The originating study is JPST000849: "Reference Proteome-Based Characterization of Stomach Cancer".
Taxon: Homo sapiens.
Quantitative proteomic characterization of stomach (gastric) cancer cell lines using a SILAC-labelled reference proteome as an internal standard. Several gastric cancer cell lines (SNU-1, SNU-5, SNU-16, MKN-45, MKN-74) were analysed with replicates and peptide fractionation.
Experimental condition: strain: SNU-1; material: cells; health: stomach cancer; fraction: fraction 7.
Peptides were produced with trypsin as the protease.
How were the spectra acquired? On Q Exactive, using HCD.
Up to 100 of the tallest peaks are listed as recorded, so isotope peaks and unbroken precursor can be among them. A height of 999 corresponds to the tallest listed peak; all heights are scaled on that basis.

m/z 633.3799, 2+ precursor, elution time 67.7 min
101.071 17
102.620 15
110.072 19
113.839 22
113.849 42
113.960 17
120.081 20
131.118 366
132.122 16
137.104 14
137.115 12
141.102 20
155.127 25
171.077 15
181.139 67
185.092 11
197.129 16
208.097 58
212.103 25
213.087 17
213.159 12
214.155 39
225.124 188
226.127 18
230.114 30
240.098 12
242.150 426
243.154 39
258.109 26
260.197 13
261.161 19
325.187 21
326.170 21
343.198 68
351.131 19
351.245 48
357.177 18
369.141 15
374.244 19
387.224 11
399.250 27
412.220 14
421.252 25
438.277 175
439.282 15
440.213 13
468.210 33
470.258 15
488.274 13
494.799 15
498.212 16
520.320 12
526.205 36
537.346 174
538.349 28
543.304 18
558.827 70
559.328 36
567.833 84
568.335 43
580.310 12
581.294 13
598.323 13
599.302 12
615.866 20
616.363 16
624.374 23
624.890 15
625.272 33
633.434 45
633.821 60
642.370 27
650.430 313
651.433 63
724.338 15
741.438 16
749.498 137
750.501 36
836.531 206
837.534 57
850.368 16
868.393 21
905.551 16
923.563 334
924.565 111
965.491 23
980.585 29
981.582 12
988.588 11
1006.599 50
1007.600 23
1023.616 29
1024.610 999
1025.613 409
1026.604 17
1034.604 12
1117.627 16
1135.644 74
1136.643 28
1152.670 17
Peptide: LQTSSVLVSGLR[Label:13C(6)], 99%
Elemental formula: C48[13C]6H98N16O18
Explained intensity: 74%
Cleavages seen: 10 of 11
Source protein: Ubiquitin-like modifier-activating enzyme 1 (UBA1, P22314)
Organism: Homo sapiens
Peak assignments: imm. Q (101.071); y1 (181.139); internal QT-18 (212.103); internal VL (213.159); a2 (214.155); b2-17 (225.124); b2-17+i (226.127); internal QT (230.114); b2 (242.150); b2+i (243.154); b3-18 (325.187); b3-17 (326.170); b3 (343.198); y3 (351.245); internal SSVL (387.224); b4-18 (412.220); y4-17 (421.252); y4 (438.277); y4+i (439.282); y5-17 (520.320); y5 (537.346); y5+i (538.349); y11-18^2 (567.833); y11-18^2+i (568.335); b6-18 (598.323); b6-17 (599.302); precursor-18^2 (624.374); y6 (650.430); y6+i (651.433); y7 (749.498); y7+i (750.501); y8 (836.531); y8+i (837.534); y9-18 (905.551); y9 (923.563); y9+i (924.565); y10-18 (1006.599); y10-18+i (1007.600); y10 (1024.610); y10+i (1025.613); y11-17 (1135.644); y11-17+i (1136.643); y11 (1152.670)